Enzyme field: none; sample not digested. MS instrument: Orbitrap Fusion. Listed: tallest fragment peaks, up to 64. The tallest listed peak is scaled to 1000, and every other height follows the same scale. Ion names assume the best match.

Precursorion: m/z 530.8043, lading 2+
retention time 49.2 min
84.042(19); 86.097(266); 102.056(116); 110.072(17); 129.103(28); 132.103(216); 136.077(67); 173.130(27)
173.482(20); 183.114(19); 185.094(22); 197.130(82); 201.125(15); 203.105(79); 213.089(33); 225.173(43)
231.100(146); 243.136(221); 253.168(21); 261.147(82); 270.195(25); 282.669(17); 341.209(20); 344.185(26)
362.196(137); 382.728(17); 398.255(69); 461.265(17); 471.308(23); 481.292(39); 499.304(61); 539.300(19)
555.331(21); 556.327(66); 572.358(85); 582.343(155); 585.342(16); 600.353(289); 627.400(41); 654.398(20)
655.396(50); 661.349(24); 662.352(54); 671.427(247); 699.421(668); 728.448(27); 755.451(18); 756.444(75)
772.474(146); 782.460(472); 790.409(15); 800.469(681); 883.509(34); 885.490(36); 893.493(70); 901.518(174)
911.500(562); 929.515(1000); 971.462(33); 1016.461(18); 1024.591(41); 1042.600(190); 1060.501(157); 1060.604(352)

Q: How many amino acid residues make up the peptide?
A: Residues: 9.

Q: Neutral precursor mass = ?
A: 1059.594 Da = 2 × (m/z − 1.00728).

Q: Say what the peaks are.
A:
- 86.097: immonium L/I
- 102.056: immonium E
- 132.103: y1
- 173.130: int(TV-CO)
- 183.114: int(TV-H2O)
- 185.094: int(TT-H2O)
- 201.125: int(TV)
- 203.105: int(TT)
- 213.089: int(TE-H2O)
- 231.100: int(TE)
- 243.136: y2-H2O
- 253.168: b2-NH3
- 261.147: y2
- 270.195: b2
- 341.209: b6-H2O²⁺
- 344.185: y3-H2O
- 362.196: y3
- 398.255: b3
- 461.265: y4
- 471.308: a4
- 481.292: b4-H2O
- 499.304: b4
- 572.358: a5
- 582.343: b5-H2O
- 600.353: b5
- 671.427: a6
- 699.421: b6
- 772.474: a7
- 782.460: b7-H2O
- 800.469: b7
- 901.518: a8
- 911.500: b8-H2O
- 929.515: b8
- 1060.604: precursor

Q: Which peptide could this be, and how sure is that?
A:
1. RIQTTVTEL - near certain, 99%

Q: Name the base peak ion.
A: The peak at m/z 929.515 is assigned to b8, which represents the first 8 residues (RIQTTVTE), charge 1+.